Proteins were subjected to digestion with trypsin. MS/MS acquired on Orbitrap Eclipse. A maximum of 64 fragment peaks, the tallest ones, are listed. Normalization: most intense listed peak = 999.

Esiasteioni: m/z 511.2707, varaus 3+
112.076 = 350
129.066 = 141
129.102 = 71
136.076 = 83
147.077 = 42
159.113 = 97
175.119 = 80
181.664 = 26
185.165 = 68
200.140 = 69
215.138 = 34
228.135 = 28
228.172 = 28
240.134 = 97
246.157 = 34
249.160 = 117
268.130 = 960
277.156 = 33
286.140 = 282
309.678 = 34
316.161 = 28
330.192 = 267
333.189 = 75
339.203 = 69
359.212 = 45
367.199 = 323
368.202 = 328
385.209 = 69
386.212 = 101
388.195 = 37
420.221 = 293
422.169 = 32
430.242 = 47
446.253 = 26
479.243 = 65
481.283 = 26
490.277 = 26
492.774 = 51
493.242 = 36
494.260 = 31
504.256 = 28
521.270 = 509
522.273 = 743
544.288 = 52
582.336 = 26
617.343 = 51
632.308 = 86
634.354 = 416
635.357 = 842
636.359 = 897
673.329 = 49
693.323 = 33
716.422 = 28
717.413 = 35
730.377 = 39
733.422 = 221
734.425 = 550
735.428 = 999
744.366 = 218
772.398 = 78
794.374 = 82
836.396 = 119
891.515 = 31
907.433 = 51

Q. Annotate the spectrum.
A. 422.169 -> y3; 268.130 -> y4++; 632.308 -> y5; 430.242 -> y7++; 522.273 -> y9++; 673.329 -> b6; 772.398 -> b7; 129.102 -> y1-H2O; 490.277 -> b9-H2O++

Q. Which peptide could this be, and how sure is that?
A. M(+15.99)KVNPSVKPIC(+57.02)DK
Conf.: 0.95

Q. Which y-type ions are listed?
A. y3, y4, y5, y7 and y9.

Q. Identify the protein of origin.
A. Large ribosomal subunit protein bL36 (rpmJ, P9WH89), residues 1 to 13.